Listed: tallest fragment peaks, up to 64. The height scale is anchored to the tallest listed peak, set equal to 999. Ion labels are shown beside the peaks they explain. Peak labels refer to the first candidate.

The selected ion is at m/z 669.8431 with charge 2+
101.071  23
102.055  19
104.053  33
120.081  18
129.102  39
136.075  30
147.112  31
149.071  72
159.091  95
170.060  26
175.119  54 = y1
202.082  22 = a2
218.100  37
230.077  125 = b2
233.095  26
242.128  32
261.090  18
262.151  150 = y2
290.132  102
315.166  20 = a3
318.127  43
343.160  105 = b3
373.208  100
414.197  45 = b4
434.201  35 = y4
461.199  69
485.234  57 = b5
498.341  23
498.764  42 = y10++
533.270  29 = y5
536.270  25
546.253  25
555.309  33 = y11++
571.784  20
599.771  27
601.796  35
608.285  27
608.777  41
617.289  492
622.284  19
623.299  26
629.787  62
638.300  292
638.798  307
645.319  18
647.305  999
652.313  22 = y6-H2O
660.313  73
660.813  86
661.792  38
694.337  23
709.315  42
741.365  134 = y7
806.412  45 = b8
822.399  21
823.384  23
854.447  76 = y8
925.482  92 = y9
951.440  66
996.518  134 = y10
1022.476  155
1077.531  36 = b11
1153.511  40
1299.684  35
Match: NDIAAIAHVGDSR
Certainty: secure
PTMs: none | Chemical formula: C55H91N19O20 | Theoretical neutral mass: 1337.6688 Da | Share of listed intensity explained: 25% | Bond coverage: 9 of 12 | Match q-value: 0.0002 | Protein match: protein-serine/threonine phosphatase (Mp_6g19810, A0AAF6BTY1) | Taxon: Marchantia polymorpha

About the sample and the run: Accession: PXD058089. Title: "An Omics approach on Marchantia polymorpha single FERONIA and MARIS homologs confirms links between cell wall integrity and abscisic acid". Organism(s): Marchantia polymorpha. Conditions of this sample: run type: fraction series; material: thallus with rhizoids; pooled conditions: Tak-1, Tak-2, Mpfer-1, Mpmri-1; extract: strong cation exchange fractionation; fraction: SCX fraction 6. The protease used was trypsin. Fragmentation: HCD; instrument: Q Exactive Plus.